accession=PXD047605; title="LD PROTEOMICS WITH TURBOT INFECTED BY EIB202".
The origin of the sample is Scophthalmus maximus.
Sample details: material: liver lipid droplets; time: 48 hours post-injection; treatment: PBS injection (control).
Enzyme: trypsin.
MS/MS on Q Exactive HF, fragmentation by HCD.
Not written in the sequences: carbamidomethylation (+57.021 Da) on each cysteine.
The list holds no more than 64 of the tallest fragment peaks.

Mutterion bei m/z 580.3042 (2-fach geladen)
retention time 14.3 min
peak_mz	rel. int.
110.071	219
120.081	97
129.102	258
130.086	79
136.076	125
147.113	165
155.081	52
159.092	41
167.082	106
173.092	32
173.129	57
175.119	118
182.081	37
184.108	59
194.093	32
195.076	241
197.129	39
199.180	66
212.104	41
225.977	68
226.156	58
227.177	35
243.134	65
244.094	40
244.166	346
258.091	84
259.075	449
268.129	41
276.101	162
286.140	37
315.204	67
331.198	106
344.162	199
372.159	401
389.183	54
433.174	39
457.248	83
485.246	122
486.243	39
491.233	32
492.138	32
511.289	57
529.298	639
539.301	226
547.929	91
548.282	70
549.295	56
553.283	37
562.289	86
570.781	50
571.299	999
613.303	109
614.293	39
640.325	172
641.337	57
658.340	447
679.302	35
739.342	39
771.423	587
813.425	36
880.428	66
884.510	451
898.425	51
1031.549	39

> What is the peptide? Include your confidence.
QM(+15.99)IIEPTSPK (confidence 0.99)

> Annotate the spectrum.
  147.113 y1 +K
  244.166 y2 +P
  331.198 y3 +S
  529.298 y5 +PT
  658.340 y6 +E
  771.423 y7 +I
  884.510 y8 +I
  1031.549 y9 +M(+15.99)
  276.101 b2 +QM(+15.99)
  389.183 b3 +I
  129.102 y1-H2O
  130.086 y1-NH3
  226.156 y2-H2O
  511.289 y5-H2O
  640.325 y6-H2O
  212.104 b2-CH4SO
  258.091 b2-H2O
  259.075 b2-NH3
  372.159 b3-NH3
  485.246 b4-NH3
  613.303 b5-H2O
  614.293 b5-NH3
  898.425 b8-H2O
  571.299 precursor-H2O^2
  199.180 internal-II-CO
  227.177 internal-II
  243.134 internal-IE
  268.129 internal-PTS-H2O
  286.140 internal-PTS

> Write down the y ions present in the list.
y1, y2, y3, y5, y6, y7, y8 and y9.

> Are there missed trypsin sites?
Missed cleavages: none.